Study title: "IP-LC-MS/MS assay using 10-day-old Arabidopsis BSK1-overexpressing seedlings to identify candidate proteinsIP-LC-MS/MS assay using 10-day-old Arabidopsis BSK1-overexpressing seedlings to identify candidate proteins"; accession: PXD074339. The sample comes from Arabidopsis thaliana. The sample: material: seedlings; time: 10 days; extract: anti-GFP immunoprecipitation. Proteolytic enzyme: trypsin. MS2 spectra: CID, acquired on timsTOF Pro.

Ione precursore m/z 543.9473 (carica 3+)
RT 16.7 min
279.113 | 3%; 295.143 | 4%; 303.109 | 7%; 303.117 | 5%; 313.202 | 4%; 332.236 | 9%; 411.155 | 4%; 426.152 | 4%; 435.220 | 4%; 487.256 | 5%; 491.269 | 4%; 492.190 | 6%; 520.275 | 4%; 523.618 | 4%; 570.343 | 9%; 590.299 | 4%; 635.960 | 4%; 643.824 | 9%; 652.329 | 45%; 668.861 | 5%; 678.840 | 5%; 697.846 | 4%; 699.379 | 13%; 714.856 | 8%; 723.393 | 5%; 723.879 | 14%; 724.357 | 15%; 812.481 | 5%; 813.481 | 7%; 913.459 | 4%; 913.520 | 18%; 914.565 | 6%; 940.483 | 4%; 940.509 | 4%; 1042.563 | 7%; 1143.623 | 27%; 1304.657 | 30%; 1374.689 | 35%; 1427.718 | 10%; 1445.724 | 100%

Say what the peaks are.
y3 at 332.24 | y5 at 570.34 | y6 at 699.38 | y7 at 812.48 | y8 at 913.52 | y9 at 1042.56 | y10 at 1143.62 | y11²⁺ at 652.33 | y12 at 1374.69 | y13 at 1445.72 | y14³⁺ at 520.28 | y11-NH3²⁺ at 643.82 | y12-H2O²⁺ at 678.84 | y13-H2O at 1427.72 | y13-NH3²⁺ at 714.86 | b9-H2O at 913.46 | int AAC(+57.02) at 303.12

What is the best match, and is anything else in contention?
AIAAC(+57.02)TETIETHKGK [99%]